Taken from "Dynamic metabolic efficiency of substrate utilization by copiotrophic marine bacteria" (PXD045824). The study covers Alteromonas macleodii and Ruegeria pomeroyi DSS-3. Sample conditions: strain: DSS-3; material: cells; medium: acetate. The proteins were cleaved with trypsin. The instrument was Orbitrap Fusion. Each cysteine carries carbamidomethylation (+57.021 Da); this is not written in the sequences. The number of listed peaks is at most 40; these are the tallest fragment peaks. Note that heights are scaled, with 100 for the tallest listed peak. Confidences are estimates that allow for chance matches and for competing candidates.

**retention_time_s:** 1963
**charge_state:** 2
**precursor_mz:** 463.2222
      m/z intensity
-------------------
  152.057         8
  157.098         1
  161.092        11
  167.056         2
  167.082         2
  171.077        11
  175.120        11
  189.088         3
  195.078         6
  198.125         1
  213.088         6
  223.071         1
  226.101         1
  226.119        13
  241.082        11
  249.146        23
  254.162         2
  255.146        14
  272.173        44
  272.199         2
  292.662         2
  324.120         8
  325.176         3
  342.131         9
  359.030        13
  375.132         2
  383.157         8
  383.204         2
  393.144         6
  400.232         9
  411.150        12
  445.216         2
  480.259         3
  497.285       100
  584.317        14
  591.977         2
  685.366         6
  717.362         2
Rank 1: [-17.0265]-QETSPQPR 99%
PTMs: cyclisation to pyroglutamate on the N-terminus
Chemical formula: C38H60N12O15
Theoretical neutral mass: 924.4301 Da
Error: -0.3 ppm
Matched intensity: 84%
Bond coverage: 6 of 7
Precursor neutral mass: 924.430 Da
Order not fixed by the main ion series: Q1-E2
Labelled peaks: 161.092 (internal TS-CO), 171.077 (internal TS-H2O), 175.120 (y1), 189.088 (internal TS), 198.125 (internal PQ-CO), 213.088 (a2), 223.071 (b2-H2O), 226.119 (internal PQ), 241.082 (b2), 249.146 (y4++), 254.162 (y2-H2O), 255.146 (y2-NH3), 272.173 (y2), 292.662 (y5++), 324.120 (b3-H2O), 342.131 (b3), 383.204 (y3-NH3), 400.232 (y3), 411.150 (b4-H2O), 480.259 (y4-NH3), 497.285 (y4), 584.317 (y5), 685.366 (y6)